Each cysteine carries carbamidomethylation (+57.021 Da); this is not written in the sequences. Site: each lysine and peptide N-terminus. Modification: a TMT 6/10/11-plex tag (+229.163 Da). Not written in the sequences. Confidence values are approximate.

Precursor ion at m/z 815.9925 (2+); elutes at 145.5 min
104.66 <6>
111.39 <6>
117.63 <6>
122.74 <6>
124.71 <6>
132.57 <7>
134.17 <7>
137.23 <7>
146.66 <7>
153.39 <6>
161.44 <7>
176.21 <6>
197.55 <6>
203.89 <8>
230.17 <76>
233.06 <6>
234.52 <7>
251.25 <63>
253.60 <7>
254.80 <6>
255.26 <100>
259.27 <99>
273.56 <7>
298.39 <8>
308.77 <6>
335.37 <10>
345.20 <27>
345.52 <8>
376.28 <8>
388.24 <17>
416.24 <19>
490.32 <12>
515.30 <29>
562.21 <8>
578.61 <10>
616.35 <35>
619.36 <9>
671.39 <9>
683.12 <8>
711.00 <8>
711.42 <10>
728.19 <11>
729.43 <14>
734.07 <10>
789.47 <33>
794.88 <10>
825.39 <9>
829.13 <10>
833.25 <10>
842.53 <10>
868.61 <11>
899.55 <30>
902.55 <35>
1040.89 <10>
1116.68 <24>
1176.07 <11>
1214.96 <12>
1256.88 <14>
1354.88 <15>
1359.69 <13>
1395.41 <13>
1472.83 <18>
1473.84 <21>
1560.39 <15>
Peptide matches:
* DAVTIIGLENK (confidence 0.99)
Modifications: only the fixed ones; Elemental formula: C67[13C]8H129N15[15N]2O22; Precursor error: -0.2 ppm; Cleavages seen: 10 of 10; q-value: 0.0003; Source protein: Sushi domain-containing protein (MGAL_10B008745, A0A8B6FV33); Observed mass: 1629.970 Da; Residues the ladder does not order: none
Labelled peaks:
whole tag	230.17
b1	345.20
y1	376.28
a2	388.24
b2	416.24
y2	490.32
b3	515.30
b4	616.35
y3	619.36
b5-H2O	711.42
b5	729.43
y5	789.47
b6	842.53
b7	899.55
y6	902.55
y8	1116.68

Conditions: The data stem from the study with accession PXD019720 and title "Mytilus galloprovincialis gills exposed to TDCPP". Species sampled: Mytilus galloprovincialis. Experimental condition: run type: fraction series; material: gills; mixed conditions: control, solvent control (acetone) and TDCPP 10 µg/L at 7 and 28 days; extract: high pH reversed-phase peptide fraction; fraction: fraction 4. Digestion was done with trypsin. Source instrument: LTQ Orbitrap Elite.